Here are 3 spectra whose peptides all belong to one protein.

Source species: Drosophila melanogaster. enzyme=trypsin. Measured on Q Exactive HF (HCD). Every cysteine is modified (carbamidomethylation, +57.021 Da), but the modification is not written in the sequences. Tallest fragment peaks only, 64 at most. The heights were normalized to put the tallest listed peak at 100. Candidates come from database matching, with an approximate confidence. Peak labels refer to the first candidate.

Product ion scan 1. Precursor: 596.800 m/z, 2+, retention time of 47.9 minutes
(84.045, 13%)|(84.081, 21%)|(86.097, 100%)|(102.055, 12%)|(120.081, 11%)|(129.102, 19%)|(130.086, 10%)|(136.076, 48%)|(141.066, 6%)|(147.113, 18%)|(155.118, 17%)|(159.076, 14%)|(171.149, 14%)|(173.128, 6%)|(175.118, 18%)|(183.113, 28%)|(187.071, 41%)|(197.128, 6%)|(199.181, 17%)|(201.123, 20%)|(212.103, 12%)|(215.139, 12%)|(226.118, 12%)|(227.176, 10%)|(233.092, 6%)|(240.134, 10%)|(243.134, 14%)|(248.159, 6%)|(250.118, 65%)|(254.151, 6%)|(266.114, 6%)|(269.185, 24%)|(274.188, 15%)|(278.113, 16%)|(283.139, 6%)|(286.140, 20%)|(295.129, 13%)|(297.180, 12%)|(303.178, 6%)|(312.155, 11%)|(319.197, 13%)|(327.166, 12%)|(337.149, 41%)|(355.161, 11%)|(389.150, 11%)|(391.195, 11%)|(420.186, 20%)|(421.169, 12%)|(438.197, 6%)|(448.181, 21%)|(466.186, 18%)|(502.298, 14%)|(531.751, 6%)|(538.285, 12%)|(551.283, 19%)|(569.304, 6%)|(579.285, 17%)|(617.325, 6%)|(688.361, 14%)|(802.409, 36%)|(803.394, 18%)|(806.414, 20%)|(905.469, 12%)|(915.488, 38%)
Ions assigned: 175.118 y1, 274.188 y2, 502.298 y4, 617.325 y5, 688.361 y6, 802.409 y7, 915.488 y8, 278.113 b2, 391.195 b3, 250.118 a2, 286.140 internal ADV, 84.045 imm E-H2O, 86.097 imm L/I, 102.055 imm E, 136.076 imm Y
Likeliest peptide: NYLNADVEVR (99%)

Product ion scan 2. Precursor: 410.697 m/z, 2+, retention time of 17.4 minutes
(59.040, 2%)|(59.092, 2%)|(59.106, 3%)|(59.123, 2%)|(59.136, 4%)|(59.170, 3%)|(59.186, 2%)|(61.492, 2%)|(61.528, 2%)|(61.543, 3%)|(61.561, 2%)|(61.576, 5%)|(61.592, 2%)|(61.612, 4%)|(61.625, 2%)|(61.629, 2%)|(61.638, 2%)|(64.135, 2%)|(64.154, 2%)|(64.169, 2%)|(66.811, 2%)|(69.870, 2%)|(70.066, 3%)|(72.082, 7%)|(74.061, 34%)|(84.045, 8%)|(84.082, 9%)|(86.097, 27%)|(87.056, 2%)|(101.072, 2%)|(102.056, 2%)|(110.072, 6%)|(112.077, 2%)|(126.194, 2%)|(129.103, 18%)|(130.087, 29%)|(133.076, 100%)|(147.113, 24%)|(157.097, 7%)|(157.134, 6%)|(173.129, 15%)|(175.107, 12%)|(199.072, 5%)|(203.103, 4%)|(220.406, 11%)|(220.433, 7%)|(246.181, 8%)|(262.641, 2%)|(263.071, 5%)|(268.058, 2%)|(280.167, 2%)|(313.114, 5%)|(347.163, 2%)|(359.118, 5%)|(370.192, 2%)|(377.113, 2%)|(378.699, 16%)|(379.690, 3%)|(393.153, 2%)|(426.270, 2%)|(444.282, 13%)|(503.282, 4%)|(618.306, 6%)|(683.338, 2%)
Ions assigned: 147.113 y1, 246.181 y2, 444.282 y4, 263.071 b2, 377.113 b3, 129.103 y1-H2O, 130.087 y1-NH3, 426.270 y4-H2O, 199.072 b2-CH4SO, 313.114 b3-CH4SO, 378.699 parent-CH4SO++, 70.066 imm P, 72.082 imm V, 74.061 imm T, 84.082 imm K-NH3, 87.056 imm N
Likeliest peptide: M[Oxidation]DNPTVK (99%)

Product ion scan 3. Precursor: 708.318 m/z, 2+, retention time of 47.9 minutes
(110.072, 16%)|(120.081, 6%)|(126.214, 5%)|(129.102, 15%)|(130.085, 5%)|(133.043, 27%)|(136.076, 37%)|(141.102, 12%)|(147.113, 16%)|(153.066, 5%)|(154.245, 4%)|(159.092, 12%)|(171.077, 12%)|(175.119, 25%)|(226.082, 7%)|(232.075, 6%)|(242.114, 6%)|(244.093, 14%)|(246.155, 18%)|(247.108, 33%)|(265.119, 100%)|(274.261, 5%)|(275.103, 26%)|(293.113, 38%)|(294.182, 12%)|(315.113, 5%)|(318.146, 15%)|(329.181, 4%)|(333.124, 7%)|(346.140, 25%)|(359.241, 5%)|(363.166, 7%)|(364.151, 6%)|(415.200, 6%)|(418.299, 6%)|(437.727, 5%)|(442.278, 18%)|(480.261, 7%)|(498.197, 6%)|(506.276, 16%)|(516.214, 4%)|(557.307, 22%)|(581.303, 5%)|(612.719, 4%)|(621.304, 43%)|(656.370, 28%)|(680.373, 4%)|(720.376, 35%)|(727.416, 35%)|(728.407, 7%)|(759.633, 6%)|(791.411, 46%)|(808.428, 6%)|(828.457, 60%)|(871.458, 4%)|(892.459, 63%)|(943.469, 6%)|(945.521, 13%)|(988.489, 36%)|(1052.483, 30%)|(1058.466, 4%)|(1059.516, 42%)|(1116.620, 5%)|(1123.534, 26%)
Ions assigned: 175.119 y1, 246.155 y2, 359.241 y3, 506.276 y4, 621.304 y5, 720.376 y6, 791.411 y7, 892.459 y8, 1052.483 y9, 1123.534 y10, 293.113 b2, 364.151 b3, 442.278 y4-CH4SO, 557.307 y5-CH4SO, 656.370 y6-CH4SO, 828.457 y8-CH4SO, 437.727 y8-H2O++, 988.489 y9-CH4SO, 275.103 b2-H2O, 346.140 b3-H2O, 265.119 a2, 232.075 internal AC, 315.113 internal ACT-H2O, 333.124 internal ACT, 133.043 imm C(cam), 136.076 imm Y
Likeliest peptide: EYACTAVDM[Oxidation]IAR (99%)

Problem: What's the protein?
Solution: Glycerol-3-phosphate dehydrogenase (Gpo1, Q7K569).

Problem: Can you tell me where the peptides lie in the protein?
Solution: MDNPTVK (293-299), NYLNADVEVR (374-383), EYACTAVDMIAR (538-549).

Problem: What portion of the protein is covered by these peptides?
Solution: 29 out of 724 residues (4%).